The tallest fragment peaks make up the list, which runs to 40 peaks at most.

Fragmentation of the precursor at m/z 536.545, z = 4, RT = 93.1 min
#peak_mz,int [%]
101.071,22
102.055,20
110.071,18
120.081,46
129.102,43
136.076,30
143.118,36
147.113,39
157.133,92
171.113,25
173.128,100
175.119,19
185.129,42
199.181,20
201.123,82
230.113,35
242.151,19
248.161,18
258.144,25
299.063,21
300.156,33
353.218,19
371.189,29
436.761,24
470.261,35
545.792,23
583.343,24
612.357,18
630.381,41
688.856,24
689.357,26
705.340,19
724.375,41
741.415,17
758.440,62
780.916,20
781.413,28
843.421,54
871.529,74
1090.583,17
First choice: VALDAILAASQPHH(cam)FPAVTK (prob. 20%); else VALDAILAASQPH(cam)HFPAVTK (prob. 20%); else other (prob. 60%)
Same sequence; the site is what is uncertain.
Neutral mass: 2142.151 Da
What each peak is, assuming the first: 101.07 -> imm Q; 110.07 -> imm H; 120.08 -> imm F; 129.10 -> y1-H2O; 143.12 -> a2; 147.11 -> y1; 171.11 -> b2; 201.12 -> y4-NH3^2; 230.11 -> int(AAS); 248.16 -> y2; 300.16 -> int(ALD); 371.19 -> int(ALDA); 470.26 -> b5; 545.79 -> y9^2; 583.34 -> b6; 688.86 -> y12^2; 689.36 -> y12^2 isotope; 724.38 -> y13^2; 780.92 -> y14^2; 781.41 -> y14^2 isotope; 1090.58 -> y9

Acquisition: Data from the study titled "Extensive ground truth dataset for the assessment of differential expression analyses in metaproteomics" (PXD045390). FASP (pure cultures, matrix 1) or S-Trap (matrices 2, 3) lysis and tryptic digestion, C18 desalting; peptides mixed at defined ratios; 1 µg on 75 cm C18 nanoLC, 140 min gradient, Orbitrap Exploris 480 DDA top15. Peptides were generated by digestion with trypsin. MS instrument: Orbitrap Exploris 480 | fragmentation: HCD.